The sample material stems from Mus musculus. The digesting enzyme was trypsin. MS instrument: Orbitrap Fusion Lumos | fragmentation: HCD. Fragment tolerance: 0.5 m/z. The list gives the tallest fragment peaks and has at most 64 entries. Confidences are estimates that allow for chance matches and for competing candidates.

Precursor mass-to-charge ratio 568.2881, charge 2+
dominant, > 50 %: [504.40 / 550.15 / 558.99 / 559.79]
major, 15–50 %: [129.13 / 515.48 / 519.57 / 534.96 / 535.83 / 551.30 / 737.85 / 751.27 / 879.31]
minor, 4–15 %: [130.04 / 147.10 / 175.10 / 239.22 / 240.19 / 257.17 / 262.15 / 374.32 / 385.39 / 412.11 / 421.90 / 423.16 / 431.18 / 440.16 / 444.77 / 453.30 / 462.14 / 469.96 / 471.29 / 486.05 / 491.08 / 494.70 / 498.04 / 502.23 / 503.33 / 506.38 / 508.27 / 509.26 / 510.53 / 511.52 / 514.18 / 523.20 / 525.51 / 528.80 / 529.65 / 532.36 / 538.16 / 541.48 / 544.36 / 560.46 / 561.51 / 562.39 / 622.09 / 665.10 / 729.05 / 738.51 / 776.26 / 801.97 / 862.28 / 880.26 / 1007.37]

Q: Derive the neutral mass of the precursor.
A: 1134.562 Da, where the mass equals 2 times (m/z − 1.00728).

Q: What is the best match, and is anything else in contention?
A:
1. KKQESSGESR: 0.99

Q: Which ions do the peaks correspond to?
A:
y(1)	175.10
y(2)	262.15
y(5)	534.96
y(6)	622.09
y(7)	751.27
y(8)	879.31
y(8)^2	440.16
y(9)	1007.37
y(9)^2	504.40
b(2)	257.17
b(3)	385.39
b(4)	514.18
y(8)-NH3	862.28
b(2)-H2O	239.22
b(2)-NH3	240.19
y(4)-NH3 or y(8)-H2O^2	431.18
prec-H2O^2	558.99
y(8)+i	880.26

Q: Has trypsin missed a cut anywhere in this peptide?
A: Yes, 2: after K1 and K2.

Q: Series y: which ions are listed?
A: y1, y2, y5, y6, y7, y8 and y9.

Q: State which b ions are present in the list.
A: b2, b3 and b4.